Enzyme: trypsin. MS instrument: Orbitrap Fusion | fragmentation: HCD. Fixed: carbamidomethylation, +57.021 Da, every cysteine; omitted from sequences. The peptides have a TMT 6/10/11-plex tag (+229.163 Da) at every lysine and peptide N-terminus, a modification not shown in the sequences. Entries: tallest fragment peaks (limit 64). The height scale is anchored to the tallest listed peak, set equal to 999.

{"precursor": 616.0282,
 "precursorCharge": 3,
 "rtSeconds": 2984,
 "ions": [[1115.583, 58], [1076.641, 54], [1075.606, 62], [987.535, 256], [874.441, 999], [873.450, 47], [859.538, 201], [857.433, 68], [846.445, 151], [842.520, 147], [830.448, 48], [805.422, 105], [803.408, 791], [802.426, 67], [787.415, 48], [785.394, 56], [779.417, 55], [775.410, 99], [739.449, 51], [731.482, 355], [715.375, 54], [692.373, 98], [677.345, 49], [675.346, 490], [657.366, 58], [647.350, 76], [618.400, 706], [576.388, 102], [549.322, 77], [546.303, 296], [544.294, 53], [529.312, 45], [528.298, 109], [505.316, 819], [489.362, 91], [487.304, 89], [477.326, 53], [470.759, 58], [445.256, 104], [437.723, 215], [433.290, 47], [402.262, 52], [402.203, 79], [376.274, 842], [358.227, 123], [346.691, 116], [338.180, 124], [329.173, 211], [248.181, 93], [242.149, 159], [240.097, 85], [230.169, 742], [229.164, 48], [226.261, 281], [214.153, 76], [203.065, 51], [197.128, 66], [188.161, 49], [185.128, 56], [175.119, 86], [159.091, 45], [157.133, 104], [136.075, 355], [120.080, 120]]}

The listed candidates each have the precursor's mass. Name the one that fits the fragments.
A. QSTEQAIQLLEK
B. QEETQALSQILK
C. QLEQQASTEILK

Select A (QSTEQAIQLLEK). Matched b and y ion counts: 13 for A, 3 for B and 5 for C.

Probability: 99%
Identified fragments:
* 376.274 = y1
* 505.316 = y2
* 618.400 = y3
* 731.482 = y4
* 859.538 = y5
* 358.227 = b1
* 445.256 = b2
* 546.303 = b3
* 675.346 = b4
* 803.408 = b5
* 874.441 = b6
* 987.535 = b7
* 1115.583 = b8
* 487.304 = y2-H2O
* 842.520 = y5-NH3
* 528.298 = b3-H2O
* 785.394 = b5-H2O
* 647.350 = a4
* 775.410 = a5
* 846.445 = a6
* 157.133 = internal-AI-CO
* 185.128 = internal-AI
* 214.153 = internal-IQ-CO
* 242.149 = internal-IQ
* 230.169 = intact tag